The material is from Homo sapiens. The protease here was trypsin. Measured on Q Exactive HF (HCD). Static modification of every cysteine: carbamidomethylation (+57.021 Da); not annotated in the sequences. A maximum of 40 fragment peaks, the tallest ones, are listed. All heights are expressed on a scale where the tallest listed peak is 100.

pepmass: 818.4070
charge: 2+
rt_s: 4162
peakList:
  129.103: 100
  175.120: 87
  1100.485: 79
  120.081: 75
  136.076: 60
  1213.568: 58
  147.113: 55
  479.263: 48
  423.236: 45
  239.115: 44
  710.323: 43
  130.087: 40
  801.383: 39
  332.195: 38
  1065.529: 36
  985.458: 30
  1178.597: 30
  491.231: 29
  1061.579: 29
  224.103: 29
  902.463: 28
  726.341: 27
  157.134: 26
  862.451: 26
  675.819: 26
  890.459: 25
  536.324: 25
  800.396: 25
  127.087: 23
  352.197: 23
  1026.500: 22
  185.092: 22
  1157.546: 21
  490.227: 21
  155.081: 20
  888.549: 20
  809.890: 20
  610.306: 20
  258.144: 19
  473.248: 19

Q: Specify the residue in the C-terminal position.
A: K = lysine.

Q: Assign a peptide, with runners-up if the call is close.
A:
1) AITHLN(deam)NNFMFGQK	90%
2) AITHLNN(deam)NFMFGQK	5%
The fragments leave the site open.

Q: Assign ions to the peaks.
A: 147.113 is y1 +K, 332.195 is y3 +GQ, 479.263 is y4 +F, 610.306 is y5 +M, 985.458 is y8 +NNF, 1100.485 is y9 +N(deam), 1213.568 is y10 +L, 675.819 is y11(2+) +H, 726.341 is y12(2+) +T, 423.236 is b4, 536.324 is b5 +L, 1026.500 is b9, 1157.546 is b10 +M, 129.103 is y1-H2O, 130.087 is y1-NH3, 258.144 is y2-NH3, 157.134 is a2, 809.890 is precursor-NH3(2+), 239.115 is int. TH, 352.197 is int. ITH, 120.081 is immonium F